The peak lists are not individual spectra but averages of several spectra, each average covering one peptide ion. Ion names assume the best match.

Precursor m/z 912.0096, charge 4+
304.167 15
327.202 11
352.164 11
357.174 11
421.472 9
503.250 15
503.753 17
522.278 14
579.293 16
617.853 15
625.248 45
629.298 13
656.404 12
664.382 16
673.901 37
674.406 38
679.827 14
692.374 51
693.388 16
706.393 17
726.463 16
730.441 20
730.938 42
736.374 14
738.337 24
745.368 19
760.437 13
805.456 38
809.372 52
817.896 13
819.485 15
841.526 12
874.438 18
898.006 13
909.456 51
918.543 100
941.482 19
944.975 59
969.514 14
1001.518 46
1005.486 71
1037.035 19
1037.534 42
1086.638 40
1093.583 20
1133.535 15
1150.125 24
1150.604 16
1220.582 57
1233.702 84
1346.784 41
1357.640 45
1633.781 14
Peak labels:
y5 625.248
y6 738.337
y7 809.372
y9 1005.486
y9²⁺ 503.250
y11 1133.535
y12 1220.582
y13 1357.640
y15 1633.781
y17²⁺ 909.456
y18²⁺ 944.975
y19²⁺ 1001.518
y20²⁺ 1037.035
y21²⁺ 1093.583
y22²⁺ 1150.125
b3 304.167
b6 579.293
b7 692.374
b8 805.456
b9 918.543
b11 1086.638
b12 1233.702
b13 1346.784
y7-CH4SO 745.368
y9-CH4SO 941.482
y19-CH4SO²⁺ 969.514
a7 664.382
int ALAA 327.202
int GFF 352.164
y9²⁺ isotope 503.753
b7 isotope 693.388
y20²⁺ isotope 1037.534
Putative peptide: VGFFAGILLPAFILIALAAIYLHSGAPVAIEM[+15.9949]DSK [very high, 99%]
Modified residues: oxidation on M32; Calculated monoisotopic mass: 3644.0092 Da; Intensity explained: 75%; Cleavages seen: 21 of 34; Organism: Escherichia coli

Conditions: Organism: Escherichia coli. The data were collected using HCD fragmentation.